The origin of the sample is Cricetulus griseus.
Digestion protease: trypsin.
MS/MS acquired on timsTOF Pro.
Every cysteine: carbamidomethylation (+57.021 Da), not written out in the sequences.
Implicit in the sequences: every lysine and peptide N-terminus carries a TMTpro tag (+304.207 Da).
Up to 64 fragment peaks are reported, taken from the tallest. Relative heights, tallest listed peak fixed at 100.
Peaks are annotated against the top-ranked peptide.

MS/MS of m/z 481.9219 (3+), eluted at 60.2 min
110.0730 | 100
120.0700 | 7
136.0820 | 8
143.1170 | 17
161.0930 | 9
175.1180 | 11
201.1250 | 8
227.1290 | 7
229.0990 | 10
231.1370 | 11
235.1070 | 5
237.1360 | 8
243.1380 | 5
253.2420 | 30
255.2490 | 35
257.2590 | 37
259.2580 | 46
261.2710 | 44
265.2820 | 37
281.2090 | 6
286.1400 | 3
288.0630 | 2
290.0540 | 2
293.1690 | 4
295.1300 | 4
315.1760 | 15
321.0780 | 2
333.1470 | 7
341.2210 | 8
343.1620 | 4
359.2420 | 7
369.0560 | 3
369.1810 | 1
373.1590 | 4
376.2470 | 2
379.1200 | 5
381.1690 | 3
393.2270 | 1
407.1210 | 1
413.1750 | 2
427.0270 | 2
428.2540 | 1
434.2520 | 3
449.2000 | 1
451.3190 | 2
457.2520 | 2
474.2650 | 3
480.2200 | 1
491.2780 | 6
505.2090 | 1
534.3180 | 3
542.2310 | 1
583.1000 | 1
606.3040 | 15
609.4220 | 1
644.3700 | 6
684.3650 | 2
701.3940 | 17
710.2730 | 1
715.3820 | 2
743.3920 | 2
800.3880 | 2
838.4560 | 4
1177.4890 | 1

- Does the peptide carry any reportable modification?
  Negative.

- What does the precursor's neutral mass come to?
  1442.744 Da = 3 × (m/z − 1.00728).

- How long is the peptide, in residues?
  11 residues long.

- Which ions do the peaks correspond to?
  110.0730: immonium H; 701.3940: y7+; 606.3040: b3+; 175.1180: y1+; 359.2420: y3+; 644.3700: y6+; 491.2780: b2+; 838.4560: y8+; 343.1620: int(GGLD); 474.2650: y4+; 286.1400: int(GLD); 800.3880: b5+; 684.3650: y7-NH3+; 376.2470: b1+

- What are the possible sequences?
  ADDHGGLDLAR [high, 99%]

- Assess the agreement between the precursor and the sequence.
  The calculated m/z comes out at 481.9219, for an error of 0.0 ppm.

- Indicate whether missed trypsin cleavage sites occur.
  Zero.

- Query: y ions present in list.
  y1, y3, y4, y6, y7 and y8.

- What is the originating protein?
  Acyl-coenzyme A thioesterase 5 (I79_012305, G3HNG7), residues 54 to 64; the same sequence is also encoded elsewhere (other genes: 9).